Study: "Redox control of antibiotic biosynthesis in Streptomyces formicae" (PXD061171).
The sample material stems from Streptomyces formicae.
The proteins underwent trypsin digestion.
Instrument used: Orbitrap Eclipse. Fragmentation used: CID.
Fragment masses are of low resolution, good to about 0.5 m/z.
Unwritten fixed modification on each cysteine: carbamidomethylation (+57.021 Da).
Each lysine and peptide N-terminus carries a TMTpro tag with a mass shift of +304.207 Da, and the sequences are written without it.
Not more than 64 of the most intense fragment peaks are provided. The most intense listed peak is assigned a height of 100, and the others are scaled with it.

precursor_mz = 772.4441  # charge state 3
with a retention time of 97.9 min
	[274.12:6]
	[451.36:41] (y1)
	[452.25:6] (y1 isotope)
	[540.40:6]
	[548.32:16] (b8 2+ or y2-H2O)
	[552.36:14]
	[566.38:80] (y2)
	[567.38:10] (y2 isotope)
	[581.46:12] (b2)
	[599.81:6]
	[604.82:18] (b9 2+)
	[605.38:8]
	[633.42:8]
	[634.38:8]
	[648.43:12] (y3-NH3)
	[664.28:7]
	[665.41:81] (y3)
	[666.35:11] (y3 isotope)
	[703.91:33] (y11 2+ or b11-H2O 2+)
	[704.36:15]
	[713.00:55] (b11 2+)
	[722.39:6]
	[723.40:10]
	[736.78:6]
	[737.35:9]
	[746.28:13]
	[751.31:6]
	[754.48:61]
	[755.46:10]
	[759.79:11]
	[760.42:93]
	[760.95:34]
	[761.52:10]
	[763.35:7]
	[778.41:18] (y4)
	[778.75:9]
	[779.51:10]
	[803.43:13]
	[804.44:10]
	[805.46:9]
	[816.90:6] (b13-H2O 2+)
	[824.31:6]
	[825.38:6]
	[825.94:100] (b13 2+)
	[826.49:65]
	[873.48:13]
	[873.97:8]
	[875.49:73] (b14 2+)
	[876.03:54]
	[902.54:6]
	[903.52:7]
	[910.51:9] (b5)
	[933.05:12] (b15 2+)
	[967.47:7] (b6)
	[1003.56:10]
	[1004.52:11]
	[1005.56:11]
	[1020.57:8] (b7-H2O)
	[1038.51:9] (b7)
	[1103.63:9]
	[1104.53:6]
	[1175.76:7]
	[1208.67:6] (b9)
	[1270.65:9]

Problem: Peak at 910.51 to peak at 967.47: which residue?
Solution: Gap of 56.96 observed, consistent with residue mass 57.02 for glycine (G).

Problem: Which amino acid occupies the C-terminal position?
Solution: Lysine, symbol K.

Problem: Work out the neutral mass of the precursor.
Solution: The m/z less the proton mass (1.00728), all multiplied by 3, is 2314.310 Da.

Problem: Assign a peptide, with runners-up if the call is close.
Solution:
#1 LYPTMGAGLDTLIVDK (almost certain, 99%)